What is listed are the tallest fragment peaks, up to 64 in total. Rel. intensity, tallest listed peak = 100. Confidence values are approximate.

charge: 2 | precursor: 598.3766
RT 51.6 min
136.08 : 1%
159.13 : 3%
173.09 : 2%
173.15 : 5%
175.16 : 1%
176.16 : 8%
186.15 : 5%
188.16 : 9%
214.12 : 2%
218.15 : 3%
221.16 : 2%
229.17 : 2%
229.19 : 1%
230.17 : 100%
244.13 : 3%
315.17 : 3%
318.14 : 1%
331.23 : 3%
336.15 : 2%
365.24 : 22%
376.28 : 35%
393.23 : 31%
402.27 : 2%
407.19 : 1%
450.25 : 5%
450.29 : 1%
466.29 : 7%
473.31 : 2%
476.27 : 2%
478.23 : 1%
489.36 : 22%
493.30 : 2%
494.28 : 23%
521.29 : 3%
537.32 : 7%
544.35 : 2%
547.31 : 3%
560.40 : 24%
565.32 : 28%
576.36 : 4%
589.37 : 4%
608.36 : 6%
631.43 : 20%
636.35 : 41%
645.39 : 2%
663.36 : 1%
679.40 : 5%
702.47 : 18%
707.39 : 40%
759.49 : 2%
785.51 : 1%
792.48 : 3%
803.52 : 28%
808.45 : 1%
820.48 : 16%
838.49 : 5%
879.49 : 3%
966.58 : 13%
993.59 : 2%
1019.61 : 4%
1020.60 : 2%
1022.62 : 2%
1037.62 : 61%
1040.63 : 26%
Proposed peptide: [TMT6plex]-YTAAALK[TMT6plex] [0.99]
Formula: C50[13C]8H96N10[15N]2O14
Monoisotopic mass: 1194.7378 Da
Error: +0.7 ppm
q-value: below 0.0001
Species: Drosophila melanogaster
Fragment ions: 136.08 [immonium Y] | 173.09 [internal TA] | 214.12 [internal AAA] | 230.17 [intact tag] | 244.13 [internal TAA] | 315.17 [internal TAAA] | 365.24 [a1] | 376.28 [y1] | 393.23 [b1] | 466.29 [a2] | 476.27 [b2-H2O] | 489.36 [y2] | 494.28 [b2] | 537.32 [a3] | 547.31 [b3-H2O] | 560.40 [y3] | 565.32 [b3] | 589.37 [precursor-H2O++] | 608.36 [a4] | 631.43 [y4] | 636.35 [b4] | 679.40 [a5] | 702.47 [y5] | 707.39 [b5] | 785.51 [y6-H2O] | 792.48 [a6] | 803.52 [y6] | 820.48 [b6]

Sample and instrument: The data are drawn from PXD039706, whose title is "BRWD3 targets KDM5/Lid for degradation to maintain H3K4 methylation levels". This sample is of Drosophila melanogaster origin. Conditions of this sample: material: embryos; time: 18-24 h after egg laying; extract: anti-HA immunoprecipitation; mixed conditions: BRWD3-HA IP and Oregon-R control IP, 3 replicates each. Proteolysis was carried out with trypsin. How were the spectra acquired? On Orbitrap Fusion, using HCD.